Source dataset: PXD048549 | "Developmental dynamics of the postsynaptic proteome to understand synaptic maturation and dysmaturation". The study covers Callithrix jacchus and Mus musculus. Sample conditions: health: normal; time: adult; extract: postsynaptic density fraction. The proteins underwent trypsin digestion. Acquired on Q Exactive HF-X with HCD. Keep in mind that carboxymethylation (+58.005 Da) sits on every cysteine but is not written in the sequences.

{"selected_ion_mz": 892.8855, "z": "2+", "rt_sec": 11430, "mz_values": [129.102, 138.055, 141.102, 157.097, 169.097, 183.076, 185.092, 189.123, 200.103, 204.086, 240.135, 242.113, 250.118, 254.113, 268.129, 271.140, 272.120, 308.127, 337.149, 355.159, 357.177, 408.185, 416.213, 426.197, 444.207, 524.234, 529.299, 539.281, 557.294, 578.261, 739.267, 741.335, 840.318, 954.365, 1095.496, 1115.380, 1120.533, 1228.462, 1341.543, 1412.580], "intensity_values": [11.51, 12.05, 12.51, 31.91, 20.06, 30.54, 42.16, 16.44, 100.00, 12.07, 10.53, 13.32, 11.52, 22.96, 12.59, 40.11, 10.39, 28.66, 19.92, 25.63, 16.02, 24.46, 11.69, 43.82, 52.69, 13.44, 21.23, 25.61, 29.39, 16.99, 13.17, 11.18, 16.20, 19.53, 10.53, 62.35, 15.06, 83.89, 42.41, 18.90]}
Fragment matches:
mz,ion
308.127,y2
578.261,y5
739.267,y6
840.318,y7
954.365,y8
1115.380,y9
1228.462,y10
1341.543,y11
1412.580,y12
185.092,b2
272.120,b3
444.207,b5
557.294,b6
129.102,y1-H2O
254.113,b3-H2O
355.159,b4-H2O
426.197,b5-H2O
539.281,b6-H2O
157.097,a2
416.213,a5
529.299,a6
271.140,int. GNV
357.177,int. PSTA
Possible peptides:
  SPSTAILCNTCGNVCK [0.90]
Chemical formula: C70H117N19O29S3
Precursor mass error: +7.7 ppm
Share of listed intensity explained: 66%
Cleavages seen: 11 of 15
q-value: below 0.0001
Taxon: Callithrix jacchus
Neutral mass: 1783.756 Da
Order not fixed by the main ion series: S1-P2, G12-V14, C15-K16